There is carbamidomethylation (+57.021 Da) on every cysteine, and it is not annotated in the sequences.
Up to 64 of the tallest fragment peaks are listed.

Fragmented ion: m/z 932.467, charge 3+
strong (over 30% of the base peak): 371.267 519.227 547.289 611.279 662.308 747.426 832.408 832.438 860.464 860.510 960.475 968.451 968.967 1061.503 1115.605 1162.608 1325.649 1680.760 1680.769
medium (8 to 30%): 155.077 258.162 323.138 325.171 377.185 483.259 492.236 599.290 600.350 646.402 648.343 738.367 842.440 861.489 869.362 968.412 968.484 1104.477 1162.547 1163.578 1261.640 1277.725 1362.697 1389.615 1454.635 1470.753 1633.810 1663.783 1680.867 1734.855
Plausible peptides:
- VDKGTVFLPGTPEEYTTQGLDGLSDR | strong
Modified residues: none; Molecular formula: C122H191N31O44; Calculated monoisotopic mass: 2794.3661 Da; Cleavages seen: 10 of 25; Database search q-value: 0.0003
Ions assigned: y3 = 377.185, y5 = 547.289, y6 = 662.308, y8 = 832.408, y9 = 960.475, y10 = 1061.503, y11 = 1162.547, y12 = 1325.649, y15 = 1680.769, y18++ = 968.451, b11 = 1115.605, b14 = 1470.753, b15 = 1633.810, b16 = 1734.855, b5-H2O = 483.259

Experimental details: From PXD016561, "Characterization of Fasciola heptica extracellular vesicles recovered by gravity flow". The sample was obtained from Fasciola hepatica. The sample: material: extracellular vesicles from excretory-secretory products; time: adult stage, 5 h culture; extract: gravity flow dialysis isolation. Digestion of the proteins employed trypsin.